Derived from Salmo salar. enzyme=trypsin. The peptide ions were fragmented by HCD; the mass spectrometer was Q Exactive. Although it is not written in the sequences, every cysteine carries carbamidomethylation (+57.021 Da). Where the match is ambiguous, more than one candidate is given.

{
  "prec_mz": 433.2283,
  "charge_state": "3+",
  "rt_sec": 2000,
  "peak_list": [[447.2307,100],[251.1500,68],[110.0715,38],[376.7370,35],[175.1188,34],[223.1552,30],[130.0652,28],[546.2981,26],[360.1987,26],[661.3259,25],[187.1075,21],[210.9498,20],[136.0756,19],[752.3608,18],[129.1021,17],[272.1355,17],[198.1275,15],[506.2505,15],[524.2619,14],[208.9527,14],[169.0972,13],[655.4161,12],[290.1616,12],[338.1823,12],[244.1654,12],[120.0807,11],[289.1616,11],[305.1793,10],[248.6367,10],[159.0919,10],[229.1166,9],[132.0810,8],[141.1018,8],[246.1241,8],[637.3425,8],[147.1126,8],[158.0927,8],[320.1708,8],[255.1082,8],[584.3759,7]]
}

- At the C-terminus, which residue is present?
  It is arginine (R).

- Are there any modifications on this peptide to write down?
  None.

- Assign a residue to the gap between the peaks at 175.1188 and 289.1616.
  The observed gap, 114.0428, agrees with the residue mass of asparagine (N), 114.0429.

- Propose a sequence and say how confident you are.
  1. HLSWLDVSANR - 0.99

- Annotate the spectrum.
  175.1188 y1 +R, 289.1616 y2 +N, 360.1987 y3 +A, 447.2307 y4 +S, 546.2981 y5 +V, 661.3259 y6 +D, 251.1500 b2 +HL, 338.1823 b3 +S, 524.2619 b4 +W, 637.3425 b5 +L, 158.0927 y1-NH3, 272.1355 y2-NH3, 320.1708 b3-H2O, 506.2505 b4-H2O, 223.1552 a2, 169.0972 internal-VS-H2O, 187.1075 internal-VS, 229.1166 internal-LD, 110.0715 imm. H, 159.0919 imm. W

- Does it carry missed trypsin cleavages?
  None were missed.

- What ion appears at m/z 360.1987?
  The peak at m/z 360.1987 is the ion y3, which here means the last 3 residues (ANR), charge 1+.